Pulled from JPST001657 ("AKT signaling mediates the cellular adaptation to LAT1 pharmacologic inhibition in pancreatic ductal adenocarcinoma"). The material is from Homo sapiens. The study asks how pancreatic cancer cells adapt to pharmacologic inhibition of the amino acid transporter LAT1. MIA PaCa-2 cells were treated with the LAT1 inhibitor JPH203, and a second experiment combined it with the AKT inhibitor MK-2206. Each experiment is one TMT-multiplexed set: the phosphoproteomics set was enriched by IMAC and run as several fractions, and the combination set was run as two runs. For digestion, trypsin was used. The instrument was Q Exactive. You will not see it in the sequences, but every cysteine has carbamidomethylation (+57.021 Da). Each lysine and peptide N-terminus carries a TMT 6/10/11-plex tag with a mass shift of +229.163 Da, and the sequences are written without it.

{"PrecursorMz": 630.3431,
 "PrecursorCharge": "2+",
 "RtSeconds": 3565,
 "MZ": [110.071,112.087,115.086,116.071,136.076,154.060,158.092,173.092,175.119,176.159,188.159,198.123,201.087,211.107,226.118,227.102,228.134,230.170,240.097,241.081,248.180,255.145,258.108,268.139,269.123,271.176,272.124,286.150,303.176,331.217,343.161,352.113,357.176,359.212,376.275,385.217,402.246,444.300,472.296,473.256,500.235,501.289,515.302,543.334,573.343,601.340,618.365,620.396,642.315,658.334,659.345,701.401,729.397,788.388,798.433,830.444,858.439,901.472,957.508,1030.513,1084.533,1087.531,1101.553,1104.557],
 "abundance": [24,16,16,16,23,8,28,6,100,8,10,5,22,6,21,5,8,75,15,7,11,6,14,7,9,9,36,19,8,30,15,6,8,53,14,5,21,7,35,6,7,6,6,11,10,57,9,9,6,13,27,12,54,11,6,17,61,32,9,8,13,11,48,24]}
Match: ELEQEVQR
Confidence in the match: 0.99
Monoisotopic mass: 1258.6720 Da; Mass error: -0.3 ppm; Intensity explained: 62%; Backbone bonds with an ion: 7 of 7
Peak assignments: 112.087 [imm R-NH3] | 158.092 [y1-NH3] | 175.119 [y1] | 228.134 [internal-VQ] | 230.170 [whole tag] | 240.097 [internal-EQ-H2O] | 258.108 [internal-EQ] | 286.150 [y2-NH3] | 303.176 [y2] | 331.217 [a1] | 357.176 [internal-QEV] | 359.212 [b1] | 385.217 [y3-NH3] | 402.246 [y3] | 444.300 [a2] | 472.296 [b2] | 500.235 [internal-LEQE] | 573.343 [a3] | 601.340 [b3] | 642.315 [y5-NH3] | 659.345 [y5] | 701.401 [a4] | 729.397 [b4] | 788.388 [y6] | 830.444 [a5] | 858.439 [b5] | 901.472 [y7] | 957.508 [b6]